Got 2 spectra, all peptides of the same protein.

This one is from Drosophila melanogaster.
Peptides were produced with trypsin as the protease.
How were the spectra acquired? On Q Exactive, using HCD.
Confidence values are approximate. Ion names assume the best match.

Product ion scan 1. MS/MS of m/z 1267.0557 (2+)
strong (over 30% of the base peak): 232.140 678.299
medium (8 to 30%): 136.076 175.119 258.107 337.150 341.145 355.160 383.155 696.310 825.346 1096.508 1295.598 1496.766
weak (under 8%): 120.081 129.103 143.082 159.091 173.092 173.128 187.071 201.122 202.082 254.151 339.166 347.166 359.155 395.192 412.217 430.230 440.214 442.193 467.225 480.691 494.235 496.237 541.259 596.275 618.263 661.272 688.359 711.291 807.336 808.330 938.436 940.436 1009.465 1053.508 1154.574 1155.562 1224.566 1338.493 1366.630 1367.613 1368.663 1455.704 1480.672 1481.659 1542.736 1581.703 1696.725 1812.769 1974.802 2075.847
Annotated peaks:
m/z 175.12: y(1) +R
m/z 232.14: y(2) +G
m/z 347.17: y(3) +D
m/z 494.24: y(4) +F
m/z 696.31: y(5) +W(+15.99)
m/z 825.35: y(6) +E
m/z 938.44: y(7) +I
m/z 1009.47: y(8) +A
m/z 1096.51: y(9) +S
m/z 1224.57: y(10) +Q
m/z 1295.60: y(11) +A
m/z 1366.63: y(12) +A
m/z 1480.67: y(13) +N
m/z 1581.70: y(14) +T
m/z 187.07: b(2) +GE
m/z 258.11: b(3) +A
m/z 359.16: b(4) +T
m/z 678.30: y(5)-H2O
m/z 807.34: y(6)-H2O
m/z 808.33: y(6)-NH3
m/z 341.15: b(4)-H2O
m/z 440.21: b(5)-H2O
m/z 541.26: b(6)-H2O
m/z 143.08: AA internal
m/z 173.09: AT internal
m/z 173.13: TV-CO internal
m/z 201.12: TV internal
m/z 120.08: imm F
m/z 136.08: imm Y
m/z 159.09: imm W
Leading candidate: GEATVTYDDTNAAQSAIEW(+15.99)FDGR (probable, 90%)

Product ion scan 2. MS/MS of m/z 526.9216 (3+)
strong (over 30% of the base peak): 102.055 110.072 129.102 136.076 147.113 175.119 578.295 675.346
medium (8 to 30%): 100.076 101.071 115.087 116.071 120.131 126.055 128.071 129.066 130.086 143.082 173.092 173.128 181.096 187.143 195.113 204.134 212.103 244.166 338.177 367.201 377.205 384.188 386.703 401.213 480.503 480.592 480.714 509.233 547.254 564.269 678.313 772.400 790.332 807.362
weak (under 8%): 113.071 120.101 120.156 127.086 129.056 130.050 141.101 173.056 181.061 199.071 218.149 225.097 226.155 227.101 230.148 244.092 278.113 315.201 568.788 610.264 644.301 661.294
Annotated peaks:
m/z 147.11: y(1) +K
m/z 204.13: y(2) +G
m/z 367.20: y(3) +Y
m/z 578.30: y(5) +PN
m/z 675.35: y(6) +P
m/z 338.18: y(6)++
m/z 772.40: y(7) +P
m/z 386.70: y(7)++
m/z 230.15: b(2) +KT
m/z 401.21: b(4) +GN
m/z 564.27: b(5) +Y
m/z 678.31: b(6) +N
m/z 807.36: b(7) +E
m/z 129.10: y(1)-H2O
m/z 130.09: y(1)-NH3
m/z 384.19: b(4)-NH3
m/z 547.25: b(5)-NH3
m/z 661.29: b(6)-NH3
m/z 790.33: b(7)-NH3
m/z 102.06: imm E
m/z 136.08: imm Y
Leading candidate: KTGNYNEPPPNYGK (confident, 99%)

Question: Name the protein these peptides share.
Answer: RNA-binding protein cabeza (caz, Q27294).

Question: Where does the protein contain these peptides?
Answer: KTGNYNEPPPNYGK (30-43), GEATVTYDDTNAAQSAIEWFDGR (170-192).

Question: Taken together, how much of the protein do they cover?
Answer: 9%, that is 37 of 399 residues.